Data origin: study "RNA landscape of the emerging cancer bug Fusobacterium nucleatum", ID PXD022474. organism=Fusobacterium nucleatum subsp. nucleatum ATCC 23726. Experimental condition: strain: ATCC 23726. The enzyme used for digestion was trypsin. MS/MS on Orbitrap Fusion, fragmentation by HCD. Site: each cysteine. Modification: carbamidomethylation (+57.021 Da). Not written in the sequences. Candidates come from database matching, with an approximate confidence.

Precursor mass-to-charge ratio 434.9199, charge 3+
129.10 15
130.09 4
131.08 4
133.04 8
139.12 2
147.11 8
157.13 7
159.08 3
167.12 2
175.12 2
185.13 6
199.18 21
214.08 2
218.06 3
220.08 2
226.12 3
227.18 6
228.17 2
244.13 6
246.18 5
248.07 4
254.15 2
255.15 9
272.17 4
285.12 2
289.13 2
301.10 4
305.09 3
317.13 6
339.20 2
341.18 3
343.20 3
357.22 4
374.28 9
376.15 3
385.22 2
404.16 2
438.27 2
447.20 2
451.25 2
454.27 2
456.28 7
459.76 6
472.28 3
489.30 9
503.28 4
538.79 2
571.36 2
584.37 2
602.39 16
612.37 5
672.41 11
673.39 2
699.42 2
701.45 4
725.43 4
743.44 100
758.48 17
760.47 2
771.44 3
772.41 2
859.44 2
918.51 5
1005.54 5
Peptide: ILASCGVLDKVK
Reliability: 0.99
Other candidates: none
Modified residues: only the fixed ones
Chemical formula: C57H103N15O17S
Theoretical neutral mass: 1301.7377 Da
Precursor error: +0.1 ppm
Matched intensity: 44%
Bond coverage: 10 of 11
Source protein: Alcohol dehydrogenase, iron-dependent (HMPREF0397_0443, D5RB58)
Position in protein: 39-50
Measured neutral mass: 1301.738 Da
Order taken from the database: none
Peak assignments:
129.10 15 y1-H2O+
130.09 4 y1-NH3+
131.08 4 none
133.04 8 immonium C(cam)
139.12 2 none
147.11 8 y1+
157.13 7 none
159.08 3 none
167.12 2 none
175.12 2 none
185.13 6 none
199.18 21 a2+
214.08 2 none
218.06 3 none
220.08 2 none
226.12 3 none
227.18 6 b2+
228.17 2 y2-H2O+
244.13 6 none
246.18 5 y2+
248.07 4 none
254.15 2 none
255.15 9 none
272.17 4 none
285.12 2 none
289.13 2 none
301.10 4 none
305.09 3 internal SCG
317.13 6 internal CGV
339.20 2 none
341.18 3 none
343.20 3 internal DKV
357.22 4 internal LDK
374.28 9 y3+
376.15 3 none
385.22 2 none
404.16 2 internal SCGV
438.27 2 none
447.20 2 none
451.25 2 y8-NH3++
454.27 2 none
456.28 7 internal VLDK
459.76 6 y8++
472.28 3 none
489.30 9 y4+
503.28 4 y9++
538.79 2 y10++
571.36 2 none
584.37 2 y5-H2O+
602.39 16 y5+
612.37 5 none
672.41 11 none
673.39 2 none
699.42 2 none
701.45 4 y6+
725.43 4 none
743.44 100 none
758.48 17 y7+
760.47 2 none
771.44 3 none
772.41 2 none
859.44 2 none
918.51 5 y8+
1005.54 5 y9+